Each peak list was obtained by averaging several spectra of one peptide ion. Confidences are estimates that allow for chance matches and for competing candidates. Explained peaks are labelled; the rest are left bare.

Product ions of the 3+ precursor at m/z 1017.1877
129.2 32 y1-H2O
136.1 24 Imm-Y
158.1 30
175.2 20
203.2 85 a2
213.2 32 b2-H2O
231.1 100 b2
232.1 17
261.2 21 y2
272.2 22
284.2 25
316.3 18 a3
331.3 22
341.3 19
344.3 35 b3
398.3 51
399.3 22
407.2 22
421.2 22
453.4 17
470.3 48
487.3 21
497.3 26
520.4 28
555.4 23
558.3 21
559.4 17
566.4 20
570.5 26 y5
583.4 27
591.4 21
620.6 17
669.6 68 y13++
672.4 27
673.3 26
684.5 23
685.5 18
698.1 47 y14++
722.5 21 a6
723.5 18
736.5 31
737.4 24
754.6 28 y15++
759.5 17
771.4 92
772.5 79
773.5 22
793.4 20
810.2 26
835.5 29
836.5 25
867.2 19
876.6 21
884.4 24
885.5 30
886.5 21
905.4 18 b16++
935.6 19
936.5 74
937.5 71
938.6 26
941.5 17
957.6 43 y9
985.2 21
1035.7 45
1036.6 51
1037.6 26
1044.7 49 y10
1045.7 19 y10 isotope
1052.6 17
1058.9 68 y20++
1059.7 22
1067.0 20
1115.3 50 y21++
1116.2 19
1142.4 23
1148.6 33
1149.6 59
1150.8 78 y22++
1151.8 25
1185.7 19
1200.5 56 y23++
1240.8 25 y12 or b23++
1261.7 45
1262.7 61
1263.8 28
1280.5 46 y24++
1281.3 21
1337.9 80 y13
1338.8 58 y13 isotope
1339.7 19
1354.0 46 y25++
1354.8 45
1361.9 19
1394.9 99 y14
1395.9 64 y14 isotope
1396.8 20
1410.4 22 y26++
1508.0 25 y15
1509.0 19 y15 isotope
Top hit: MVIFC(cam)VALSDYDQLGPPVSGSSRPLVNK - near certain, 99%
Modifications: carbamidomethylation on C5
Monoisotopic mass: 3048.5413 Da
Intensity explained: 41%
Stretches of unproven order: M1-V2, S9-Q13, P17-V18, G20-R23, P24-V26, N27-K28

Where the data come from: The biological source of the sample is Zea mays. Fragmentation type: HCD. Fragment tolerance: 0.5 m/z.